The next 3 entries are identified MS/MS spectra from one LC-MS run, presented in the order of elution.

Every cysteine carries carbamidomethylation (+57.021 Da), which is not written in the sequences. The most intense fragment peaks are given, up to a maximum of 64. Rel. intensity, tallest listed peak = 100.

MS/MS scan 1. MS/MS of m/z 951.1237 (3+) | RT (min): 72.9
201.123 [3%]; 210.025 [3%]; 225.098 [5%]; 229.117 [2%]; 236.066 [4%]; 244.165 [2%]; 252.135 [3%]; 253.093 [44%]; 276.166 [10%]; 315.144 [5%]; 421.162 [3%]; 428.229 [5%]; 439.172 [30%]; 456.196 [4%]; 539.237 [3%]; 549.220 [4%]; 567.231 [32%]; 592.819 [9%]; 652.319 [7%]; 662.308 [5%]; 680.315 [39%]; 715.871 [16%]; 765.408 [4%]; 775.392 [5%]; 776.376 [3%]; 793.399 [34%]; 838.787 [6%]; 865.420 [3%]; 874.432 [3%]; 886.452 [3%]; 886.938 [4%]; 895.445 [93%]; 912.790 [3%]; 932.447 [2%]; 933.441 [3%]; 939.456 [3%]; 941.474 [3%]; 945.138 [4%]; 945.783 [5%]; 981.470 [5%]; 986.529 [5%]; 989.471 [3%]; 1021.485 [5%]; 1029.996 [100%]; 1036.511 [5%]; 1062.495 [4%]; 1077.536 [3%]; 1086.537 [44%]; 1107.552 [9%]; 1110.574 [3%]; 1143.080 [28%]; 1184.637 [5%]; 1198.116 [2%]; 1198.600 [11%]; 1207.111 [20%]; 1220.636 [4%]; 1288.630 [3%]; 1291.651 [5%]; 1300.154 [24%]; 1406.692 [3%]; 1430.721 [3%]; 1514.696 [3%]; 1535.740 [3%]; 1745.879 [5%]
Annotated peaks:
- 1029.996: y19++
- 895.445: y16++
- 253.093: b2
- 1086.537: y20++
- 680.315: b5
- 793.399: b6
- 567.231: b4
- 439.172: b3
- 1143.080: y21++
- 1300.154: y23++
- 1207.111: y22++
- 715.871: y13++
- 1198.600: y22-NH3++
- 276.166: y2
- 652.319: a5
- 428.229: internal-WQI
- 225.098: a2
- 1021.485: y19-NH3++
- 981.470: y18++
- 315.144: internal-WQ
- 775.392: b6-H2O
- 662.308: b5-H2O
- 986.529: y9
- 765.408: a6
- 549.220: b4-H2O
- 1062.495: b9
- 886.938: y16-NH3++
- 539.237: a4
- 933.441: b16++
- 421.162: b3-H2O
- 1077.536: y20-H2O++
- 776.376: b6-NH3
- 912.790: y24+++
Sequences that fit:
* DHWQILPGDPFDNSSRPSQVVAETR, fairly high, 90%
Chemical formula: C124H187N37O41; Order taken from the database: G8-D9, P10-D12, N13-R16, P17-E23, T24-R25

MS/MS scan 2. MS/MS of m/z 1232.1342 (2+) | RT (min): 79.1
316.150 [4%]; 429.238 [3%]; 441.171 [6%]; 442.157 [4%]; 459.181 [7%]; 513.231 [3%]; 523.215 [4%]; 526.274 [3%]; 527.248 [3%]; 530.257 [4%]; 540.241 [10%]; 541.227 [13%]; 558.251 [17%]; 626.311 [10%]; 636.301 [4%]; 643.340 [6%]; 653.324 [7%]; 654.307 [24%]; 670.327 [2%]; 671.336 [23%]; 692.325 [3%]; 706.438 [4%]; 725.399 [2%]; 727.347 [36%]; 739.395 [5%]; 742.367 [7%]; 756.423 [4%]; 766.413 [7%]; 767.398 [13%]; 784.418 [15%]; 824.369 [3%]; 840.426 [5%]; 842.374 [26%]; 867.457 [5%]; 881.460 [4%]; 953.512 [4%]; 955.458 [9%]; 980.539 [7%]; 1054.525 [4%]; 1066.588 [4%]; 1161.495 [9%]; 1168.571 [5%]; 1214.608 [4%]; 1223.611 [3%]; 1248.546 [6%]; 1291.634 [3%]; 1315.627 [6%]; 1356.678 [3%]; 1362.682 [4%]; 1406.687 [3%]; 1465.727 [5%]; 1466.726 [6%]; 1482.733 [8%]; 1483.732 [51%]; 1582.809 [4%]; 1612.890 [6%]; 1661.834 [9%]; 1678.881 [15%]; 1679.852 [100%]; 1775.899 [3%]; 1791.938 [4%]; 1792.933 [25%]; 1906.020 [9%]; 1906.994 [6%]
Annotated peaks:
- 1679.852: y17
- 1483.732: y15
- 727.347: y8
- 842.374: y9
- 1792.933: y18
- 654.307: b7-NH3
- 671.336: b7
- 558.251: b6
- 784.418: b8
- 541.227: b6-NH3
- 767.398: b8-NH3
- 540.241: b6-H2O
- 1906.020: y19
- 955.458: y10
- 1661.834: y17-H2O
- 653.324: b7-H2O
- 980.539: b10
- 766.413: b8-H2O
- 742.367: y15++
- 459.181: b5
- 643.340: a7
- 1466.726: y15-H2O 13C
- 1315.627: y13
- 441.171: b5-H2O
- 840.426: y17++
- 1168.571: y12
- 1465.727: y15-H2O
- 1582.809: y16
- 316.150: internal-SEV
- 756.423: a8
- 1054.525: y11
- 442.157: b5-NH3
- 953.512: y19++
- 530.257: a6
- 824.369: y9-H2O
- 526.274: y5
- 1223.611: precursor-NH3++
- 670.327: y7
Sequences that fit:
* AGNSEVILPVPAFNVIN[Deamidated]GGSHAGNK, high, 99%
Chemical formula: C108H171N31O35; Order taken from the database: A1-E5, P11-A12, G19-S20, H21-K25

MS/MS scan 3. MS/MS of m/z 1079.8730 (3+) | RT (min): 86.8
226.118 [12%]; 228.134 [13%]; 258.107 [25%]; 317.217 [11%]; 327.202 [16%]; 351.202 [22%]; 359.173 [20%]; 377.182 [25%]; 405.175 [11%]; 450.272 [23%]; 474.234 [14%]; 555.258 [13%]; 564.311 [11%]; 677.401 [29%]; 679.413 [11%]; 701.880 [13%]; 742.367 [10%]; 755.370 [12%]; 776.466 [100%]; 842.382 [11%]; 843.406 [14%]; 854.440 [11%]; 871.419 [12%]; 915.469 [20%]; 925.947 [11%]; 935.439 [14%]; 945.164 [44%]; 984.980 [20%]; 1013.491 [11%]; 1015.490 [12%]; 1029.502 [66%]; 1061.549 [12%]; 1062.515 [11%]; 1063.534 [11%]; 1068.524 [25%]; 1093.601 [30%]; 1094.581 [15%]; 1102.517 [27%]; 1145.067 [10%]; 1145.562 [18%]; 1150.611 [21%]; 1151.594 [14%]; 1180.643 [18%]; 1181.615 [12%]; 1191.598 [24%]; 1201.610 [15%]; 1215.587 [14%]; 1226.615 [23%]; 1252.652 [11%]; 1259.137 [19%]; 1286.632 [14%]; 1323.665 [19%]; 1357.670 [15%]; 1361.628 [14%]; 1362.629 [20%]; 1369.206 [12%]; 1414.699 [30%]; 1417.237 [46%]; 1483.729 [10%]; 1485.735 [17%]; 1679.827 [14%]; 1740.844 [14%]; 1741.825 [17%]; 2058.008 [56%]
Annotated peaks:
- 1029.502: y21++
- 2058.008: y21
- 1417.237: y29++
- 1414.699: y14
- 1102.517: y10
- 258.107: b3
- 377.182: a4
- 450.272: internal-PPGVV
- 351.202: internal-PPGV
- 1180.643: b12
- 1485.735: y15
- 327.202: internal-VNI
- 1357.670: y13
- 1286.632: y12
- 1215.587: y11
- 1740.844: y18
- 755.370: b8
- 1015.490: y9
- 854.440: b9
- 405.175: b4
- 317.217: y3
- 564.311: internal-PPGVVN
Sequences that fit:
* EAGFPPGVVNIVPGYGPTAGAAISSHMDIDKVA, fairly high, 90%
Chemical formula: C145H225N37O45S; Order taken from the database: E1-G3, P5-V8, N10-V12, P13-Y15, G16-T18, S25-D30, K31-A33

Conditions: Material from Homo sapiens was analysed. Conditions of this sample: material: lung tissue; clinical group: lung adenocarcinoma tumor; method: nanoLC-MS/MS, Q Exactive Plus, data-dependent, label-free. Fragmentation = HCD.